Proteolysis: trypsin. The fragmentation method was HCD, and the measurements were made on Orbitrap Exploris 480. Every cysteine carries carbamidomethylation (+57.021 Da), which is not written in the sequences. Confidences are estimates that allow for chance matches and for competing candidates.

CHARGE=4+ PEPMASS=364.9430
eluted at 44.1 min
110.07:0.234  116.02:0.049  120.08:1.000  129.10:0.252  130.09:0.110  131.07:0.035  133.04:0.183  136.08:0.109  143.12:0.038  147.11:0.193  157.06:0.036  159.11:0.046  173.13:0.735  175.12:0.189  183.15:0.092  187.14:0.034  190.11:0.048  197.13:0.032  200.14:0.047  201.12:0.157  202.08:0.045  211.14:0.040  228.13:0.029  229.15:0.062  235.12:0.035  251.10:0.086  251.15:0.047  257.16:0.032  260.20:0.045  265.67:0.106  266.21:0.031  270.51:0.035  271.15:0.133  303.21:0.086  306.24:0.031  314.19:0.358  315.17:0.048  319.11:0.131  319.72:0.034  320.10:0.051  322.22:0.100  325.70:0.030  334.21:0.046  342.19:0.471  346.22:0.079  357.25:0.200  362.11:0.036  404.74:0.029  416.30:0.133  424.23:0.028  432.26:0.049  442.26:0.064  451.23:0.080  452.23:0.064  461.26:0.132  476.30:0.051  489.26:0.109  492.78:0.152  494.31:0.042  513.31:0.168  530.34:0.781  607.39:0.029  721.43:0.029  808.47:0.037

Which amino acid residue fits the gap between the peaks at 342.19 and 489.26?
For a gap of 147.07, the match is phenylalanine (F), with residue mass 147.07.

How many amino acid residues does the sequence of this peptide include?
13 residues long.

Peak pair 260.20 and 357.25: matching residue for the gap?
The two peaks differ by 97.05; this matches proline (P), residue mass 97.05.

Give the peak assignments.
y(1) +K = 147.11, y(2) +I = 260.20, y(3) +P = 357.25, y(4) +H = 494.31, y(5) +L = 607.39, y(6) +N = 721.43, y(7) +S = 808.47, y(7)^2 = 404.74, b(3) +RGG = 271.15, b(4) +A = 342.19, b(5) +F = 489.26, y(1)-H2O = 129.10, y(1)-NH3 = 130.09, y(4)-H2O = 476.30, a(4) = 314.19, a(5) = 461.26, internal-SNL = 315.17, internal-CSN = 362.11, internal-SNLH = 452.23, imm(H) = 110.07, imm(F) = 120.08, imm(C(cam)) = 133.04

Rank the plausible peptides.
RGGAFCSNLHPIK
Conf.: secure
Could also be: n/a

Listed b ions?
b3, b4 and b5.